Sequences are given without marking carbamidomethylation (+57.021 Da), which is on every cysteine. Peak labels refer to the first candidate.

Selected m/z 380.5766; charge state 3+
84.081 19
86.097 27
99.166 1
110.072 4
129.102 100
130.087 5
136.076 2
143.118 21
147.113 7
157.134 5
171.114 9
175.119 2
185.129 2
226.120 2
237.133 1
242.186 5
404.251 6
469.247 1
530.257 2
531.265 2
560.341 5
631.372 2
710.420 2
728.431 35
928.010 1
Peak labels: {"84.08": "Imm-K-17", "86.10": "Imm-L/I", "129.10": "y1-18", "130.09": "y1-17", "143.12": "a2", "147.11": "y1", "157.13": "AL-28 internal", "171.11": "b2", "185.13": "AL internal", "226.12": "PAG internal", "242.19": "y2-18", "404.25": "y4", "560.34": "y6", "631.37": "y7", "710.42": "y8-18", "728.43": "y8"}
Interpretation: VALKPAGVGSLK [firm]
Modifications: none
Monoisotopic mass: 1138.7074 Da
Precursor mass error: +0.5 ppm
Intensity explained: 94%
Precursor neutral mass: 1138.708 Da

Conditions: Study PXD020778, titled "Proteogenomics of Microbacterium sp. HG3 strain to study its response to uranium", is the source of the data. Origin (species): Microbacterium sp. Recorded for this sample: strain: HG3. Proteolytic enzyme: trypsin. Analysis was carried out on Q Exactive HF.